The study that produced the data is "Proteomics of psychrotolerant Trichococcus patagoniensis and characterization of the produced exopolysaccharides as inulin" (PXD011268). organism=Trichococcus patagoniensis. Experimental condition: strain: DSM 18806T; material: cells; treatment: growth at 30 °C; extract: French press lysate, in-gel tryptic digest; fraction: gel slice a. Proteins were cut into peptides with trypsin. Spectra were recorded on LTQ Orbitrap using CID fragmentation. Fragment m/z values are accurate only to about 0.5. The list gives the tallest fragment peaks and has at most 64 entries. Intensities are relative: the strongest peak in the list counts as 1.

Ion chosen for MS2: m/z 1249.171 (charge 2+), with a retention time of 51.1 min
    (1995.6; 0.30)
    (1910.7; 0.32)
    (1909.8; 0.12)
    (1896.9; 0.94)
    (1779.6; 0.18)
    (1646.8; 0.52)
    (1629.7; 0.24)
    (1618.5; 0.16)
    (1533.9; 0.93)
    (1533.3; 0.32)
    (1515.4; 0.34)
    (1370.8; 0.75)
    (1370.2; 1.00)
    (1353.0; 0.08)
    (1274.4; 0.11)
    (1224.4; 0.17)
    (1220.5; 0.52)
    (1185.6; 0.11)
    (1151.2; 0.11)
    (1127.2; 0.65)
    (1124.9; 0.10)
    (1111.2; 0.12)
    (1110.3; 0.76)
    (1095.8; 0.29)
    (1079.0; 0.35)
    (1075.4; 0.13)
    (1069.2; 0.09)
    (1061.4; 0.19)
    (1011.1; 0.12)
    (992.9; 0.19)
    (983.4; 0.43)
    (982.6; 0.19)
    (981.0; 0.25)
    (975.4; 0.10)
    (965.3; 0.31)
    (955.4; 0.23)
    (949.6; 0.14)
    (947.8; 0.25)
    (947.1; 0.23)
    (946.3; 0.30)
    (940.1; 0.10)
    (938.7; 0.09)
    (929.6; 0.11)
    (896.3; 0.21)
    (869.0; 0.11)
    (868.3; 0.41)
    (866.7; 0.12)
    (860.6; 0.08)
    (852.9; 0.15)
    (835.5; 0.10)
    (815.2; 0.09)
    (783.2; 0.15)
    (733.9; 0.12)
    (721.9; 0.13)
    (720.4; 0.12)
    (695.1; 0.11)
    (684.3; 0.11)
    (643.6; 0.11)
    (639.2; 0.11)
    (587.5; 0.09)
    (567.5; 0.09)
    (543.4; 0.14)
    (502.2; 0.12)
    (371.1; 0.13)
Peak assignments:
m/z 587.5: y5
m/z 868.3: y8
m/z 982.6: y9
m/z 1370.8: y12
m/z 1533.9: y13
m/z 1646.8: y14
m/z 1896.9: y16
m/z 1995.6: y17
m/z 502.2: b4
m/z 1127.2: b9
m/z 1515.4: b12
m/z 1910.7: b16
m/z 946.3: b8-H2O
m/z 1110.3: b9-NH3
m/z 1779.6: b15-H2O
m/z 1629.7: b13 or y14-NH3
m/z 1111.2: b9-NH3+i
Sequence: MNQQVSYLYQPYNPAILTLIK, probability 0.90
Calculated monoisotopic mass: 2496.3087 Da
Cleavages seen: 8 of 20
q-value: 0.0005
Protein match: Phosphoenolpyruvate-protein phosphotransferase (C8U37_10192, A0A2T5IR09)
Residues the ladder does not order: M1-Q4, S6-Y7, Q10-Y12, P14-I16, L17-K21